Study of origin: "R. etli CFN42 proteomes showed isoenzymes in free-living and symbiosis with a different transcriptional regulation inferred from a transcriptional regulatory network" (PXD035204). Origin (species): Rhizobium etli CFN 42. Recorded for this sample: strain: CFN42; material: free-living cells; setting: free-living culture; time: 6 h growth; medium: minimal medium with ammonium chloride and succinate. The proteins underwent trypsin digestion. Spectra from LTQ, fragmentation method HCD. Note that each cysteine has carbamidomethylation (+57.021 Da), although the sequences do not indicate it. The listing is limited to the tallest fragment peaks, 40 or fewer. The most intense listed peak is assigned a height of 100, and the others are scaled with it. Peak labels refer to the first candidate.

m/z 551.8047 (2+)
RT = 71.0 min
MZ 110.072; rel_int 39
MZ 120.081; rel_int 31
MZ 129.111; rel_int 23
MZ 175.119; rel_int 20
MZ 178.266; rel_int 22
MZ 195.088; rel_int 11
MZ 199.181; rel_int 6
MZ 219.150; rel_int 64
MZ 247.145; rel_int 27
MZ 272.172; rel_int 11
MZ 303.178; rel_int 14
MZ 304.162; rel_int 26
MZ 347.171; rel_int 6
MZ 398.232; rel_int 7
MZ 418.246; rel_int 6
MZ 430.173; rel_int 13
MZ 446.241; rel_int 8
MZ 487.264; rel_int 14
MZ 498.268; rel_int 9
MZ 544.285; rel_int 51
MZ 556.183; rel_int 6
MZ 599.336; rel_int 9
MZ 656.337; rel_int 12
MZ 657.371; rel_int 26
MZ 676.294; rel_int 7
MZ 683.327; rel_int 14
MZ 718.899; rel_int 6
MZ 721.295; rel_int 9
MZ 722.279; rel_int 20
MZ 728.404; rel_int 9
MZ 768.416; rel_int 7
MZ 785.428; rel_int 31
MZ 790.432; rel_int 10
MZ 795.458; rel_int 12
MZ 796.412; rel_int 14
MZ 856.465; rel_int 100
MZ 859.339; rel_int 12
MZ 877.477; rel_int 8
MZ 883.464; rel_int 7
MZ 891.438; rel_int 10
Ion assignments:
175.119: y1 +R
487.264: y4 +PTN
544.285: y5 +G
657.371: y6 +I
728.404: y7 +A
785.428: y8 +G
856.465: y9 +A
247.145: b2 +FV
446.241: b5 +AGA
219.150: a2
418.246: a5
120.081: imm. F
Best match: FVAGAIGPTNR
Conf.: 0.99
Alternative assignments: n/a
Mods: none
Elemental formula: C49H79N15O14
Mass error: +1.6 ppm
Explained intensity: 53%
Backbone bonds with an ion: 7 of 10
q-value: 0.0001
Protein match: Methionine synthase (metH, Q2K667)
Location: 155-165
Protein's organism: Rhizobium etli
Order not shown by the fragments: F1-V2, P8-N10